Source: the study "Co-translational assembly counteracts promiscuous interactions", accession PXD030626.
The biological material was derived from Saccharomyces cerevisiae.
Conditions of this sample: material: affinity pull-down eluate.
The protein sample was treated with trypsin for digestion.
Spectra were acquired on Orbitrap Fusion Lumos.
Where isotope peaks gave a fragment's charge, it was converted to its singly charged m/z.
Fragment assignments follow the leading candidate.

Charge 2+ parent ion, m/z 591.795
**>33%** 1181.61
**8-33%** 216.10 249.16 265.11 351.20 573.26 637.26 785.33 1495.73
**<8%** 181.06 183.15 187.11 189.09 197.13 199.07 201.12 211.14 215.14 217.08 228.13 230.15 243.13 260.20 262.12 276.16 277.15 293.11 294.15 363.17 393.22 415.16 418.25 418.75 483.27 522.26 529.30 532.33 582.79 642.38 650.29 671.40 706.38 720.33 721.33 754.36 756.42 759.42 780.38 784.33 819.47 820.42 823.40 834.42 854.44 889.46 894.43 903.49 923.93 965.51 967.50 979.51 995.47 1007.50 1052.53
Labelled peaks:
216.10 → b2
573.26 → b5-NH3
967.50 → y8
820.42 → y7
903.49 → y8-CH4SO
756.42 → y7-CH4SO
522.26 → y4
294.15 → y2
706.38 → y6
393.22 → y3
529.30 → y5-CH4SO
363.17 → b3
230.15 → y2-CH4SO
582.79 → precursor-H2O++
199.07 → b2-NH3
642.38 → y6-CH4SO
Call: TNFNLAEVM(ox)K - secure, 99%
Elemental formula: C51H83N13O17S
Calculated mass: 1181.5751 Da
Intensity explained: 20%
Backbone bonds with an ion: 6 of 9
Protein match: 5'-3' exoribonuclease 2 (RAT1, Q02792)
Residues: 501-510
Protein's organism: Saccharomyces cerevisiae
Precursor neutral mass: 1181.575 Da
Order taken from the database: T1-N2, L5-A6, M9-K10